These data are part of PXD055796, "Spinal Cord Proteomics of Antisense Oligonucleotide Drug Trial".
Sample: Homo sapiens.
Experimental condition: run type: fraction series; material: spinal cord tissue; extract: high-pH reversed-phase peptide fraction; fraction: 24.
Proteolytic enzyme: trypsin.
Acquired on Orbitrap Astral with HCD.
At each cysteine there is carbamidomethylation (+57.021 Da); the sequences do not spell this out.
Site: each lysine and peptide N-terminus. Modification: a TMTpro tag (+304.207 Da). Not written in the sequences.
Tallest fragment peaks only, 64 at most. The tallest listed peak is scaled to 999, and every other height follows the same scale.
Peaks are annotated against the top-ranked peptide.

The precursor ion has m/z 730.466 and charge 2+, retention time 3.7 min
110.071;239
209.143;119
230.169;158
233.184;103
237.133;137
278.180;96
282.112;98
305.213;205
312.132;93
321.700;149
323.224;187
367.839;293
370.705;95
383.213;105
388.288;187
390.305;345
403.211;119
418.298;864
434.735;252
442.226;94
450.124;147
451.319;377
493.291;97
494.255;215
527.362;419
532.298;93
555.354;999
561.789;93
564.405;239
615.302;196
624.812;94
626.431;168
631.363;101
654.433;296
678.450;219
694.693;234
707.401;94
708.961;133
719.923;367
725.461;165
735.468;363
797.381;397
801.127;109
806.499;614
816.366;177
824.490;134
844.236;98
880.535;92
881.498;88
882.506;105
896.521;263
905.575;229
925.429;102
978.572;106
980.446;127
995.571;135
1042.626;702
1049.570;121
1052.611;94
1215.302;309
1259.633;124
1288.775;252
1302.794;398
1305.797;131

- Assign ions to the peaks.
  555.354 b2
418.298 b1
1042.626 y7
806.499 y5
527.362 a2
451.319 y1
735.468 y4
390.305 a1
654.433 b3
896.521 b6
110.071 immonium H
564.405 y2
905.575 y6
678.450 y3
305.213 intact tag
626.431 a3
725.461 b4
237.133 int. HV

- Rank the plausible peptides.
  LHVAGNLK
Probability: 99%

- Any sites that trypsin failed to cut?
  None present.

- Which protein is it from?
  Apolipoprotein B-100 (APOB, P04114), residues 1821 to 1828.